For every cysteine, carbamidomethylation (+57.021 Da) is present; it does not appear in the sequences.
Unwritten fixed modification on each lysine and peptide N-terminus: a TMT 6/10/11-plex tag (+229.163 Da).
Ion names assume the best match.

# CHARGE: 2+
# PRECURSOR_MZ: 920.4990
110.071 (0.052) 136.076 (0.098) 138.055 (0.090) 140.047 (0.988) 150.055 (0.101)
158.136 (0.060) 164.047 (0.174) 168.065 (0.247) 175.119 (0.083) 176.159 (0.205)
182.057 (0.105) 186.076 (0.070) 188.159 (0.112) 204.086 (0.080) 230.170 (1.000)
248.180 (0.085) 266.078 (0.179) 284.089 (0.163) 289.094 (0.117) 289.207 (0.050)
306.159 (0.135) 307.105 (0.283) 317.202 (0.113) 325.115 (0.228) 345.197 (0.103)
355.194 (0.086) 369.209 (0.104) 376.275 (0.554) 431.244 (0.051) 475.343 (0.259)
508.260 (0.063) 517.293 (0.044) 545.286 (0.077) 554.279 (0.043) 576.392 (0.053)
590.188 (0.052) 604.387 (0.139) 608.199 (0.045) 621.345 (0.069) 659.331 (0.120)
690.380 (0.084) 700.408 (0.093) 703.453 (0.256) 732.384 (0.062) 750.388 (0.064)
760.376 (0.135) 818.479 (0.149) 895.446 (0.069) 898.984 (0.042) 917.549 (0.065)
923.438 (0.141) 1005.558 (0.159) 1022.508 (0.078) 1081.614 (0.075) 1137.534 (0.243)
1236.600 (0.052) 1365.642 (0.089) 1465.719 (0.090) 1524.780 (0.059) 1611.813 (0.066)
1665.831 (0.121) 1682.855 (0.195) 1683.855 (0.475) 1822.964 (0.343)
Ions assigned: {"y1 +K": 376.28, "y2 +V": 475.34, "y3 +E": 604.39, "y4 +V": 703.45, "y5 +D": 818.48, "y6 +V": 917.55, "b1 +S": 317.20, "b3 +GG": 431.24, "b4 +N": 545.29, "b5 +N": 659.33, "b6 +T": 760.38, "b7 +Y": 923.44, "b8 +V": 1022.51, "b9 +D": 1137.53, "b10 +V": 1236.60, "b11 +E": 1365.64, "a1": 289.21, "a4": 517.29, "a6": 732.38, "a7": 895.45, "immonium Y": 136.08, "cleaved tag": 230.17}
Rank 1: SGGNNTYVDVEVK (0.99)
Molecular formula: C74[13C]8H132N18[15N]2O27
Share of listed intensity explained: 39%
Bonds covered: 11 of 12
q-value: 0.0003

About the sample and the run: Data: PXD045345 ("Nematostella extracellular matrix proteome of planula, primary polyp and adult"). Taxonomy: Nematostella vectensis. Sample details: material: decellularized mesoglea (extracellular matrix). The digest was prepared with trypsin. MS used: Q Exactive.